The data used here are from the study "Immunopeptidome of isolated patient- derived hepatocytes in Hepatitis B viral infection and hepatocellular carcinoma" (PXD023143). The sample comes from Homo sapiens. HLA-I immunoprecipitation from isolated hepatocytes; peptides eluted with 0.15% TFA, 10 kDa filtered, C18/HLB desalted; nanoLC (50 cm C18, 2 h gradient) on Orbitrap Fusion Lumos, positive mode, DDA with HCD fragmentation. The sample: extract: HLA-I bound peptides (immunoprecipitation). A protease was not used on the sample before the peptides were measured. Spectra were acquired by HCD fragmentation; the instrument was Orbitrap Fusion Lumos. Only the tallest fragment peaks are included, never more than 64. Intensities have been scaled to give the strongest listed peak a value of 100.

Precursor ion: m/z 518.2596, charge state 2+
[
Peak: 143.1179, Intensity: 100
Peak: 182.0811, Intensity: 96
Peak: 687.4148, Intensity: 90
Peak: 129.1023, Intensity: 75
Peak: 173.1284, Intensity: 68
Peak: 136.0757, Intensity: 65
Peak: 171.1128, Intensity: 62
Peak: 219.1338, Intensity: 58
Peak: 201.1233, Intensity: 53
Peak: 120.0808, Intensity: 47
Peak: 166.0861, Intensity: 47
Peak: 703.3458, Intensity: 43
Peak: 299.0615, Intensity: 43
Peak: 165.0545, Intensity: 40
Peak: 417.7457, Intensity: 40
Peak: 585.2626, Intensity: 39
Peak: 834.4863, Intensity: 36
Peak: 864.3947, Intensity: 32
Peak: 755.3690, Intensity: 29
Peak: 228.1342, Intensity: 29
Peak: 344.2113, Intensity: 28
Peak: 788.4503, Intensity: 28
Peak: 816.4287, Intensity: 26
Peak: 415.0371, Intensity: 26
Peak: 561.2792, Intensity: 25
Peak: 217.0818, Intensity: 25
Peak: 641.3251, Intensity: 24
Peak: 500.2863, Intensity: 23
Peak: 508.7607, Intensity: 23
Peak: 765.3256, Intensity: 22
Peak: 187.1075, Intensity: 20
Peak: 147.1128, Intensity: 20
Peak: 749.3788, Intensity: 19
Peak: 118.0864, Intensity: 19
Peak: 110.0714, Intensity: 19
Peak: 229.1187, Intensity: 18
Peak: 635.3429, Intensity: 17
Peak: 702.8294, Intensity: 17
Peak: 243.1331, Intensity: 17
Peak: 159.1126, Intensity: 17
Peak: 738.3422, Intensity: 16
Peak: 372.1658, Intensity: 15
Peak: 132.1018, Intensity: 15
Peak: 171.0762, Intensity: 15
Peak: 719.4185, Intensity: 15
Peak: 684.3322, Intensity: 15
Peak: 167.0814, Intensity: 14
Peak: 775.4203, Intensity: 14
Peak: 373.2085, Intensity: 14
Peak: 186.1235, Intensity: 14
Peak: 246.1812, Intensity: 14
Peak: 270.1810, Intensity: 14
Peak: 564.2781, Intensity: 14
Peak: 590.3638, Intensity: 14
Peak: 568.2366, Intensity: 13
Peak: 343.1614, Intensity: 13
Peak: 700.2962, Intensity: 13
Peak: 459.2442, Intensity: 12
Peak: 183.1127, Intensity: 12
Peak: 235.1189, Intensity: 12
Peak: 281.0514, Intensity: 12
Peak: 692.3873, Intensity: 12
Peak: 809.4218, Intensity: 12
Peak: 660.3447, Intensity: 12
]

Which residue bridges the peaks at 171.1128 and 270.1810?
A residue mass of 99.0684, that of valine (V), matches the observed gap of 99.0682.

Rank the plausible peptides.
AVVDQQNVY
Estimated confidence: firm

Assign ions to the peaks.
y1: 182.0811
b2: 171.1128
b3: 270.1810
b6: 641.3251
b7: 755.3690
b7-17: 738.3422
a2: 143.1179
internal VDQ: 343.1614
imm. Y: 136.0757